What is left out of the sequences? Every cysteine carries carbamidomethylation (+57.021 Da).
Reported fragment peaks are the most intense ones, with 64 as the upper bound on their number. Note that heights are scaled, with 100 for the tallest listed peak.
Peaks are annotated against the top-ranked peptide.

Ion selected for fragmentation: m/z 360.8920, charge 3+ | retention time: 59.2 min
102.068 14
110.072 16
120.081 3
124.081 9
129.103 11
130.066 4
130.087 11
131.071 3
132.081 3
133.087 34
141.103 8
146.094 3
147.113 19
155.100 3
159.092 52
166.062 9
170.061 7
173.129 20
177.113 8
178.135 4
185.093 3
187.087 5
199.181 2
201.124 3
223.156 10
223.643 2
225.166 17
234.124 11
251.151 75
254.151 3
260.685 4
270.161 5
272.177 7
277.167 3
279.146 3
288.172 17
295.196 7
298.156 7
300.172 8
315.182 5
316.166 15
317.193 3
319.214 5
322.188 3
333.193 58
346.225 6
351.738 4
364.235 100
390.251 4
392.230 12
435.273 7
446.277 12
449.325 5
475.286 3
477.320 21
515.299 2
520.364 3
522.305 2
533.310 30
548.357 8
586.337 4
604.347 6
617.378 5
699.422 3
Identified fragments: 147.113 (y_1 +K), 333.193 (y_2 +W), 446.277 (y_3 +L), 223.643 (y_3++), 533.310 (y_4 +S), 604.347 (y_5 +A), 251.151 (b_2 +LH), 364.235 (b_3 +L), 477.320 (b_4 +L), 548.357 (b_5 +A), 129.103 (y_1-H2O), 130.087 (y_1-NH3), 315.182 (y_2-H2O), 316.166 (y_2-NH3), 515.299 (y_4-H2O), 586.337 (y_5-H2O), 699.422 (y_6-H2O), 475.286 (y_8-H2O++), 346.225 (b_3-H2O), 617.378 (b_6-H2O), 223.156 (a_2), 449.325 (a_4), 520.364 (a_5), 173.129 (int(SL-CO)), 201.124 (int(SL)), 272.177 (int(LW-CO)), 300.172 (int(LW)), 435.273 (int(HLLA)), 110.072 (H immonium), 159.092 (W immonium)
Interpretation: LHLLASLWK (prob. 99%)
Formula: C53H85N13O11; Theoretical neutral mass: 1079.6492 Da; Mass error: +4.6 ppm; Bonds covered: 7 of 8; Protein: 3'-5' exoribonuclease HELZ2 (HELZ2, Q9BYK8); Protein's organism: Homo sapiens; Observed mass: 1079.654 Da; Residues the ladder does not order: L1-H2

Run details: The sample under study is from Homo sapiens. Sample details: strain: HEK293; material: cells; fraction: 14. Proteins were subjected to digestion with trypsin. Ions fragmented via HCD.